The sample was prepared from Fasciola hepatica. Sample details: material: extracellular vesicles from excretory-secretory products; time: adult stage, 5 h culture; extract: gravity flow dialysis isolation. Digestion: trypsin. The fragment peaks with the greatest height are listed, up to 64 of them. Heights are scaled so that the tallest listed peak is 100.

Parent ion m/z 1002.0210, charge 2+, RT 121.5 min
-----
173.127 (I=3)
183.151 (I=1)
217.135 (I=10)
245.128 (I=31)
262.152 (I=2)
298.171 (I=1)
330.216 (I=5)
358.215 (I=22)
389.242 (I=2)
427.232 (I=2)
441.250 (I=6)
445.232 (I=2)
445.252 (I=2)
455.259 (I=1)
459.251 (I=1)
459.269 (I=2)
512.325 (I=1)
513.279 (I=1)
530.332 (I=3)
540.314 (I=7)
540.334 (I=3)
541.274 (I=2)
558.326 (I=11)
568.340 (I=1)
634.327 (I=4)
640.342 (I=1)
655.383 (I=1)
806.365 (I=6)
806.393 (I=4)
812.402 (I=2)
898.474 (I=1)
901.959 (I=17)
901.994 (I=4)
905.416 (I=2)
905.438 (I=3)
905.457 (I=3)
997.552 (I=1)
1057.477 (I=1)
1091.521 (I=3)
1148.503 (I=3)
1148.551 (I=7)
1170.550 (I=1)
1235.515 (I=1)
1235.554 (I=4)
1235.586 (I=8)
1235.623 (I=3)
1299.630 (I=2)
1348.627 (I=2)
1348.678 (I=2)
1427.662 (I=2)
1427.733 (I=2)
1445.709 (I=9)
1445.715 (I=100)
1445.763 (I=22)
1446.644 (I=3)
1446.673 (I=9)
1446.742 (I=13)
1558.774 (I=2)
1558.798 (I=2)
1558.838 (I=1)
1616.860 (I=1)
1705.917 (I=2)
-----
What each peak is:
173.127	a2
298.171	b3
358.215	internal PFI
389.242	y3
427.232	b4-H2O
445.252	b4
530.332	a5
540.314	b5-H2O
558.326	b5
634.327	y5
655.383	b6
806.365	y7
901.959	y16(2+)
905.438	y8
1091.521	y9
1148.551	y10
1235.586	y11
1348.678	y12
1445.709	y13
1558.798	y14
Likeliest peptide: TVPFIPISGWVGDNMLEK
Chance of being right: 0.99
Mods: none; Calculated monoisotopic mass: 2002.0234 Da; Mass error: +2.0 ppm; Intensity explained: 31%; Bond coverage: 12 of 17; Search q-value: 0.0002; Protein: Translation elongation factor 1-alpha (D915_010914, A0A4E0QUC0); Position in protein: 220-237; Protein's organism: Fasciola hepatica; Neutral mass: 2002.027 Da; Residues whose order the peaks leave open: T1-V2, G12-D13, N14-M15, L16-K18